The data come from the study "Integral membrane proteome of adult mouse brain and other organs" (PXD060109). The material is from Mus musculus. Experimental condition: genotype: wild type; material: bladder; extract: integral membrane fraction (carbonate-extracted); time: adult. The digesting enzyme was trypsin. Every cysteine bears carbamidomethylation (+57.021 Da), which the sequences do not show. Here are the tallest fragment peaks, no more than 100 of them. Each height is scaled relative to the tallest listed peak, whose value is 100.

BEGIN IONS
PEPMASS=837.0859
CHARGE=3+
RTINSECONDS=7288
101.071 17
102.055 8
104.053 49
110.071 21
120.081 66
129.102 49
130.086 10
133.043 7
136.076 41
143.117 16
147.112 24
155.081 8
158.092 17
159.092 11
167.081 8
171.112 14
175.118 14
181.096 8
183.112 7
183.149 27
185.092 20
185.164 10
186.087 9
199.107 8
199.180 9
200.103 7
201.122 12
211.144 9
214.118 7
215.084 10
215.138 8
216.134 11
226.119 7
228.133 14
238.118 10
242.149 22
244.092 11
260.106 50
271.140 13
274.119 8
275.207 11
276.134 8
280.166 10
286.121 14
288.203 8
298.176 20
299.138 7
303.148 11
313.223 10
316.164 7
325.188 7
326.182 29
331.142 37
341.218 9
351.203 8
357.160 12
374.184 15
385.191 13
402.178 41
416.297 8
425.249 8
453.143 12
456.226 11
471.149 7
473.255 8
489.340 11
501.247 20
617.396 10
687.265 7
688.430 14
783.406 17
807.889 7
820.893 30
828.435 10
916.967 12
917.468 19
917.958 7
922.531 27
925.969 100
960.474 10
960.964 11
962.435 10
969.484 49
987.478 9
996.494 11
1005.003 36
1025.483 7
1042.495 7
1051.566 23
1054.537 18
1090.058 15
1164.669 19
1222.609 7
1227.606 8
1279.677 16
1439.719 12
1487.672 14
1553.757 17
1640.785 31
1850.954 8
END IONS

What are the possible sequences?
1. AGMAAVASPISNCDLESFAQTLKK (prob. 99%)

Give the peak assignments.
101.071  a2
102.055  imm(E)
104.053  imm(M)
120.081  imm(F)
129.102  y1-H2O
130.086  y1-NH3
133.043  imm(C(cam))
143.117  internal AV-CO
147.112  y1
167.081  internal SP-H2O
171.112  internal AV
183.112  internal IS-H2O
183.149  internal PI-CO
185.092  internal SP
200.103  internal AQ
201.122  internal IS
211.144  internal PI
215.138  internal TL
242.149  internal AAV
260.106  b3
274.119  internal MAA
275.207  y2
280.166  internal SPI-H2O
298.176  internal SPI
303.148  a4
331.142  b4
374.184  a5
402.178  b5
473.255  a6
489.340  y4
501.247  b6
617.396  y5
688.430  y6
820.893  y14++
916.967  y16-H2O++
917.468  y16-NH3++
922.531  y8
925.969  y16++
960.474  y17-H2O++
960.964  y17-NH3++
969.484  y17++
996.494  y18-NH3++
1005.003  y18++
1051.566  y9
1054.537  y19++
1090.058  y20++
1164.669  y10
1279.677  y11
1439.719  y12
1553.757  y13
1640.785  y14
1850.954  y16

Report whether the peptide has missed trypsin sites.
1 (after K23).